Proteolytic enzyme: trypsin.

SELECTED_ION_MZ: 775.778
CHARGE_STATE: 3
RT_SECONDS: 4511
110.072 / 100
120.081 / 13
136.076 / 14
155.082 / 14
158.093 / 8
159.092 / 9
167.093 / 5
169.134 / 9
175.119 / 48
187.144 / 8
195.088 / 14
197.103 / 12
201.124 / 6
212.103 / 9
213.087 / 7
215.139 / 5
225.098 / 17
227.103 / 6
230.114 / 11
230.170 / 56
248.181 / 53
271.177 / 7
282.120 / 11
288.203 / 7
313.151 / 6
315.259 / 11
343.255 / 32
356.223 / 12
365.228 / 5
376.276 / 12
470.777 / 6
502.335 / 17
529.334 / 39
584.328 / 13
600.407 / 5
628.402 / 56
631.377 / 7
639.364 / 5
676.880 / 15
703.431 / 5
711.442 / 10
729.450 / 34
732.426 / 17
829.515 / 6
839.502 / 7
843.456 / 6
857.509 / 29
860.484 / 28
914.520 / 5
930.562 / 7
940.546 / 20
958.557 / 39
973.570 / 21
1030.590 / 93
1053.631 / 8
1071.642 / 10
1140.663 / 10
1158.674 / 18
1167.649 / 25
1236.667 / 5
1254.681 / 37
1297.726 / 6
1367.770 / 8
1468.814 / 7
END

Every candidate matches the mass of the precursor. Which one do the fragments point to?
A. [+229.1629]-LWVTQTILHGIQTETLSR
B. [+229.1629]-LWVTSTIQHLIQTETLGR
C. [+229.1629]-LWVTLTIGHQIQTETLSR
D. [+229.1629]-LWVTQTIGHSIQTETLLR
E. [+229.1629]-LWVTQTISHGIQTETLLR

The answer is E. Per candidate, the matched b and y ions number 11 for A, 10 for B, 5 for C, 18 for D and 22 for E.

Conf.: almost certain
Assignments:
| m/z | ion |
|---|---|
| 110.072 | H immonium |
| 1030.590 | y9 |
| 628.402 | b3 |
| 230.170 | cleaved tag |
| 175.119 | y1 |
| 958.557 | b6 |
| 529.334 | b2 |
| 1254.681 | y11 |
| 729.450 | b4 |
| 343.255 | b1 |
| 857.509 | b5 |
| 860.484 | y7 |
| 1167.649 | y10 |
| 973.570 | y8 |
| 940.546 | b6-18 |
| 1158.674 | b8 |
| 225.098 | internal SH |
| 502.335 | y4 |
| 732.426 | y6 |
| 676.880 | b10^2 |
| 195.088 | internal HG |
| 584.328 | y10^2 |
| 197.103 | internal SH-28 |
| 282.120 | internal SHG |
| 315.259 | a1 |
| 230.114 | internal TQ |
| 711.442 | b4-18 |
| 1140.663 | b8-18 |
| 1071.642 | b7 |
| 159.092 | W immonium |
| 212.103 | internal TQ-18 |
| 187.144 | internal TI-28 |
| 1367.770 | y12 |
| 158.093 | y1-17 |
| 1053.631 | b7-18 |
| 839.502 | b5-18 |
| 930.562 | a6 |
| 288.203 | y2 |
| 631.377 | y5 |
| 1468.814 | y13 |
| 271.177 | y2-17 |
| 829.515 | a5 |
| 843.456 | y7-17 |
| 201.124 | internal VT |
| 600.407 | a3 |
| 215.139 | internal TI |
| 167.093 | internal HG-28 |
| 639.364 | b9-18^2 |
| 1236.667 | y11-18 |